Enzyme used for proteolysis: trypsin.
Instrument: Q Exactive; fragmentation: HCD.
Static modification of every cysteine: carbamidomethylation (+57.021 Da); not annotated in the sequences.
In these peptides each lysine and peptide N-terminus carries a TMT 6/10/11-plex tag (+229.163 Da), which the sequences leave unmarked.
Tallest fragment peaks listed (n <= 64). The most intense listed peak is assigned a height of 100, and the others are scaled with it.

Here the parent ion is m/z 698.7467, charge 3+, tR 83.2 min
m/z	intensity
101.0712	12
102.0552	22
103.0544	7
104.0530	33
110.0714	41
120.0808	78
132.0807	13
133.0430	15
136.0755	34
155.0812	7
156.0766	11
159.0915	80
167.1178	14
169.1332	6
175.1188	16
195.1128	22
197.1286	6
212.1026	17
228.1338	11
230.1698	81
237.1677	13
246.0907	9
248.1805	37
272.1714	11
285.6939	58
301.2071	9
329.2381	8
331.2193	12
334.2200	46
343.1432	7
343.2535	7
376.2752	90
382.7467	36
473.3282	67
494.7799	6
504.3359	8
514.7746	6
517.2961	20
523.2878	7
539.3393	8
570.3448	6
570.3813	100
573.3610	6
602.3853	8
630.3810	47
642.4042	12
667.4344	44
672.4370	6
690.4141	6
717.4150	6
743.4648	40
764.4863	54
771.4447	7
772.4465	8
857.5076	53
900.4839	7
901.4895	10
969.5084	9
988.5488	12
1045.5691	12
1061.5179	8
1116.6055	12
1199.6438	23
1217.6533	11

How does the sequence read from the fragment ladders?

Since the precursor at m/z 698.7467 has charge 3+, its neutral mass is 2093.218 Da.

y ions: C-terminus first, starting mass water plus a proton (19.018):
y1 376.2752: +357.2574 = K(+229.16)
y2 473.3282: +97.0530 = P
y3 570.3813: +97.0531 = P
y4 667.4344: +97.0531 = P
y5 764.4863: +97.0519 = P
Between the last y ion and the whole peptide (MH+): 1329.74 = residues not identified by this step

b fragments, read from the N-terminus, starting with one proton (1.007):
b1 331.2193: +330.2120 = T with the terminal +229.16
b2 517.2961: +186.0768 = W
b3 630.3810: +113.0849 = L/I
b4 743.4648: +113.0838 = L/I
b5 857.5076: +114.0428 = N
b6 988.5488: +131.0412 = M
b7 1045.5691: +57.0203 = G
b8 1116.6055: +71.0364 = A
b9 1217.6533: +101.0478 = T

Across the two ladders, b 1217.6533 to the complement of y 764.4863: 113.09 = L/I

The peptide comes out as TWLLNMGATIPPPPK, calculated mass 2093.211 Da. The ladders do not distinguish L from I.

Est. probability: 0.99
Assigned peaks: 104.0530 -> Imm-M, 159.0915 -> Imm-W, 167.1178 -> int(PP-CO), 195.1128 -> int(PP), 228.1338 -> int(LN), 230.1698 -> whole tag, 237.1677 -> y2++, 246.0907 -> int(NM), 285.6939 -> y3++, 331.2193 -> b1, 334.2200 -> y4++, 376.2752 -> y1, 382.7467 -> y5++, 473.3282 -> y2, 517.2961 -> b2, 570.3813 -> y3, 602.3853 -> a3, 630.3810 -> b3, 667.4344 -> y4, 743.4648 -> b4, 764.4863 -> y5, 857.5076 -> b5, 988.5488 -> b6, 1045.5691 -> b7, 1116.6055 -> b8, 1199.6438 -> b9-H2O, 1217.6533 -> b9